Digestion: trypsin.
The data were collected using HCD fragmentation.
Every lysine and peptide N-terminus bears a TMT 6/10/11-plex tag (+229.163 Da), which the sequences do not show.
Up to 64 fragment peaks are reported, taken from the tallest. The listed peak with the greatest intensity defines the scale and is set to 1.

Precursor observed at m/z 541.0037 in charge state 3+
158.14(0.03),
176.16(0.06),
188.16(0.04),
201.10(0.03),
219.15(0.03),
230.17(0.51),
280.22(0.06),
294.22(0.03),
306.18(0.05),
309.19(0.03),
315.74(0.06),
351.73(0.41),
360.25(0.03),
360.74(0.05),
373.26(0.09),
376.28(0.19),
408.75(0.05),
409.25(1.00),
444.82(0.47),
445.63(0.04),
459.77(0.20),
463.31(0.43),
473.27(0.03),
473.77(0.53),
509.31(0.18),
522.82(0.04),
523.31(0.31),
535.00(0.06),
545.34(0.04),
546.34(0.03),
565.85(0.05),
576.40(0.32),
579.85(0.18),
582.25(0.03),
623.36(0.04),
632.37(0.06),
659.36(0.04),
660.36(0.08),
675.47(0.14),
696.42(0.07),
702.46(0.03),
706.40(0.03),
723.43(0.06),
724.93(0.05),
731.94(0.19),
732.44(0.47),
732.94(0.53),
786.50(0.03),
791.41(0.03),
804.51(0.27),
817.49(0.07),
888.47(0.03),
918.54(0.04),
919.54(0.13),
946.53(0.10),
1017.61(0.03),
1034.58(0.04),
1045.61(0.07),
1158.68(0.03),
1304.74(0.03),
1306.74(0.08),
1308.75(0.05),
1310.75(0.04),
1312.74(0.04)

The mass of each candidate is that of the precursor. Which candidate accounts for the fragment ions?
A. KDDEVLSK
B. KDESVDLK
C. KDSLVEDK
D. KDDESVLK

Candidate A, KDDEVLSK.

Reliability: 99%
Peak labels: b3++ (409.25); b4++ (473.77); whole tag (230.17); y2+ (463.31); b2++ (351.73); y3+ (576.40); b5++ (523.31); y5+ (804.51); y1+ (376.28); b6++ (579.85); y4+ (675.47); y6+ (919.54); b4+ (946.53); b3+ (817.49); b5+ (1045.61); parent-H2O+++ (535.00); y7+ (1034.58); a4+ (918.54); b7++ (623.36); b1++ (294.22); y5-H2O+ (786.50); a5+ (1017.61); b6+ (1158.68); b2+ (702.46)